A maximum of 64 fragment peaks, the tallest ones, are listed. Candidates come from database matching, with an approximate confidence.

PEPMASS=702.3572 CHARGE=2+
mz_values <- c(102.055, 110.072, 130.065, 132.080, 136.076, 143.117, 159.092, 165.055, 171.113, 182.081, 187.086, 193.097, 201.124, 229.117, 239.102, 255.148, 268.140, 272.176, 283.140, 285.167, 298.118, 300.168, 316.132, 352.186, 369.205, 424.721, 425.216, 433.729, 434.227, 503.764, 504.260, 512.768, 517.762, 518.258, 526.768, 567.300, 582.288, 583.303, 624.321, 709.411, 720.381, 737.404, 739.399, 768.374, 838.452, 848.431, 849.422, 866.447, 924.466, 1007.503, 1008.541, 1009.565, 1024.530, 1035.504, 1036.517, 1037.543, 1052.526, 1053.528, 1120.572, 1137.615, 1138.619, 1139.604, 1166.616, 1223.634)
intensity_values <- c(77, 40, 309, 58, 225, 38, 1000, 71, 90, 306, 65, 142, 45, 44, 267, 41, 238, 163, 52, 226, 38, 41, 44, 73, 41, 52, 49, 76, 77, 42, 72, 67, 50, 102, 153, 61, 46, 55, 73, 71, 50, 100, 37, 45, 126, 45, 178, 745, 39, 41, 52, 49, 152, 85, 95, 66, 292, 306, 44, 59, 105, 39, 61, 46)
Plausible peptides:
  QRPGQGLEWIGY | almost certain, 99%
Formula: C64H94N18O18 | Precursor mass error: +0.4 ppm | Share of listed intensity explained: 76% | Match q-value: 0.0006 | Organism: Drosophila melanogaster | Residues the ladder does not order: Q1-R2, P3-Q5
Fragment matches:
102.06	imm E
136.08	imm Y
143.12	internal GL-CO
159.09	imm W
171.11	internal GL
182.08	y1
239.10	y2
268.14	b2-NH3
272.18	internal WI-CO
283.14	internal PGQ
285.17	b2
300.17	internal WI
352.19	y3
369.21	b7^2
424.72	b8-H2O^2
425.22	b8-NH3^2
433.73	b8^2
434.23	b8^2 13C
517.76	b9-H2O^2
518.26	b9-NH3^2
526.77	b9^2
567.30	b5
582.29	internal PGQGLE
583.30	b10^2
624.32	b6
709.41	a7
720.38	b7-NH3
737.40	b7
838.45	a8
848.43	b8-H2O
849.42	b8-NH3
866.45	b8
1024.53	a9
1035.50	b9-NH3
1052.53	b9
1053.53	b9 13C

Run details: Species sampled: Drosophila melanogaster. Digestion of the proteins employed trypsin. MS/MS on Q Exactive, fragmentation by HCD.